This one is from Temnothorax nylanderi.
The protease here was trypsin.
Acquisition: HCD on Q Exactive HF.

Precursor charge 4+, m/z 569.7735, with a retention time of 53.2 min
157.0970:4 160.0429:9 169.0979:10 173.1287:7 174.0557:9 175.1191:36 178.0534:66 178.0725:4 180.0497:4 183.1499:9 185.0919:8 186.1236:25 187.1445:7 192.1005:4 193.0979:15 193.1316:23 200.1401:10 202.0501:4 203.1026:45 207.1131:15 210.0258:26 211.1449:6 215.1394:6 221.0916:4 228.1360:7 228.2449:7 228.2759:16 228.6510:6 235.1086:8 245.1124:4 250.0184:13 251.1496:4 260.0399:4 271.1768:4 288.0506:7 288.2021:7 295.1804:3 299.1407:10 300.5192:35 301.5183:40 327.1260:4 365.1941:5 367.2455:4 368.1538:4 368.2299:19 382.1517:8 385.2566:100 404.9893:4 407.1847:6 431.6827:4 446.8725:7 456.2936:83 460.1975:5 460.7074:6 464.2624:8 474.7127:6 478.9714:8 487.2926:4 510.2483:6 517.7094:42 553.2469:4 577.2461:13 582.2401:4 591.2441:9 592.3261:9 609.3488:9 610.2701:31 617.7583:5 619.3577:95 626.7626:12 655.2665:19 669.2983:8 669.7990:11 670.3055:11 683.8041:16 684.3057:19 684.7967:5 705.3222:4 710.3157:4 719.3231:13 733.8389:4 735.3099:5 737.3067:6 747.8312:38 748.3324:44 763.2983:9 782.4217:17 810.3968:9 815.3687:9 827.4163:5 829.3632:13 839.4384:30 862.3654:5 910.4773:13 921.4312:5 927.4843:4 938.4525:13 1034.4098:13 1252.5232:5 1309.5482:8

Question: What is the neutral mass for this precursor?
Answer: Using (m/z − 1.00728) × 4, the mass is 2275.065 Da.

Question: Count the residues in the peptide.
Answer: It contains 21 residues.

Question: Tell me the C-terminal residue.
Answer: Arginine, symbol R.

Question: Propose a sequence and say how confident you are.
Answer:
  GKPSC[Carbamidomethyl]HSGHVGDFAGYYAPIR (confidence 0.99)

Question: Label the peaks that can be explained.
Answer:
ion	m/z
y1 +R	175.1191
y2 +I	288.2021
y3 +P	385.2566
y3++	193.1316
y4 +A	456.2936
y4++	228.6510
y5 +Y	619.3577
y6 +Y	782.4217
y7 +G	839.4384
y8 +A	910.4773
b2 +GK	186.1236
b9++	474.7127
b12++ +VGD	610.2701
b12+++	407.1847
b13++ +F	683.8041
b14++ +A	719.3231
b15++ +G	747.8312
b16++ +Y	829.3632
b16+++	553.2469
y2-NH3	271.1768
y3-H2O	367.2455
y3-NH3	368.2299
b2-NH3	169.0979
b7-NH3	737.3067
b14-H2O++	710.3157
int. VG	157.0970
int. PI-CO	183.1499
int. PS	185.0919
int. GY-CO	193.0979
int. YA-CO	207.1131
int. PI	211.1449
int. GY	221.0916
int. YA	235.1086
b13++ M+1	684.3057
b15++ M+1	748.3324

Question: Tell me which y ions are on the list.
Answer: y1, y2, y3, y4, y5, y6, y7 and y8.